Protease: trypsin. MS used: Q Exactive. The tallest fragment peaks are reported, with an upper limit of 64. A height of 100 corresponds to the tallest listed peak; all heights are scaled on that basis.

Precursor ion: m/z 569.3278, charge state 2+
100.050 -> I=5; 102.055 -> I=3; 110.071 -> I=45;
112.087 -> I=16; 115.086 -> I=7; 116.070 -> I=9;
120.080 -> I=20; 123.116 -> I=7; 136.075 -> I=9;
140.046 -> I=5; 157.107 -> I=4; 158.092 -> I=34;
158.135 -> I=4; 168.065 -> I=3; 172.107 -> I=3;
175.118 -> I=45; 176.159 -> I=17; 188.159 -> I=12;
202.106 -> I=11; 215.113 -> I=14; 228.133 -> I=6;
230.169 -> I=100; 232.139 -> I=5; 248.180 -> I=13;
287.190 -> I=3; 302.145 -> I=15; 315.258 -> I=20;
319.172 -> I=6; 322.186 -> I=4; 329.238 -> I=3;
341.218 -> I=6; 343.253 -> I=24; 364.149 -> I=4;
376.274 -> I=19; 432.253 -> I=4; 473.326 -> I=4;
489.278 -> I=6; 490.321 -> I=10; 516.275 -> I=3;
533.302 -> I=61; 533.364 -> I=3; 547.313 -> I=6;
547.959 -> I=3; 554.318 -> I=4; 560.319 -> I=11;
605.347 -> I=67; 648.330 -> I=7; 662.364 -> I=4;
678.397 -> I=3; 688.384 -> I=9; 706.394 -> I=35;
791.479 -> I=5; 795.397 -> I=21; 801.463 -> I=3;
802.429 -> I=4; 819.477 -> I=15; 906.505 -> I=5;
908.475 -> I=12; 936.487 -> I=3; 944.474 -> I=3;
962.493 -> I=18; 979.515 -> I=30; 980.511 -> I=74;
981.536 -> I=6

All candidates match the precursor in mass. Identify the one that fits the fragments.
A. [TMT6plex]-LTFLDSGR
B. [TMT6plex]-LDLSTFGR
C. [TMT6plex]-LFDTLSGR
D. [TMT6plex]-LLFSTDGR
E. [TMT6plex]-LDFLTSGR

Answer C: [TMT6plex]-LFDTLSGR. Matched b and y ion counts: 7 for A, 5 for B, 13 for C, 6 for D and 9 for E.

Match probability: 99%
Fragment assignments: R-NH3 immonium (112.09); F immonium (120.08); y1-H2O+ (157.11); y1-NH3+ (158.09); y1+ (175.12); y2-NH3+ (215.11); intact tag (230.17); y2+ (232.14); y3-NH3+ (302.15); a1+ (315.26); y3+ (319.17); b1+ (343.25); int(FDT) (364.15); y4+ (432.25); b2+ (490.32); y5-NH3+ (516.28); y5+ (533.30); precursor-H2O++ (560.32); b3+ (605.35); y6+ (648.33); a4+ (678.40); b4-H2O+ (688.38); b4+ (706.39); a5+ (791.48); y7+ (795.40); b5-H2O+ (801.46); b5+ (819.48); b6+ (906.51)